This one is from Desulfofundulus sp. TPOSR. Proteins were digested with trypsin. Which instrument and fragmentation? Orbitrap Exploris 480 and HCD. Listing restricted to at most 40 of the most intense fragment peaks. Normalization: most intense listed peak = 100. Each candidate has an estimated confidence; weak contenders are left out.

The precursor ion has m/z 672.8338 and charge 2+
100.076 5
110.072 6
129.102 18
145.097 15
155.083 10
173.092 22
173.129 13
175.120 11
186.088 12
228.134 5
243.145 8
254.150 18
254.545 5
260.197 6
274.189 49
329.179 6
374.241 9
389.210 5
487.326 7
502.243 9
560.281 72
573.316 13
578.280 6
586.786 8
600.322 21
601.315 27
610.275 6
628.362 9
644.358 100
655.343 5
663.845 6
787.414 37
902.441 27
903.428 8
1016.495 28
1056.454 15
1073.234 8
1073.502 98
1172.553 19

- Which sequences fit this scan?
  ATVGNDNLGNDVR
ID confidence: 99%

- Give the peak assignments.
  175.120,y1
274.189,y2
389.210,y3
560.281,y5
787.414,y7
902.441,y8
1016.495,y9
1073.502,y10
1172.553,y11
586.786,y11²⁺
173.092,b2
329.179,b4
655.343,y6-H2O
1056.454,y10-NH3
578.280,y11-NH3²⁺
155.083,b2-H2O
254.150,b3-H2O
145.097,a2
228.134,internal-NL

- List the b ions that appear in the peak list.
  b2 and b4.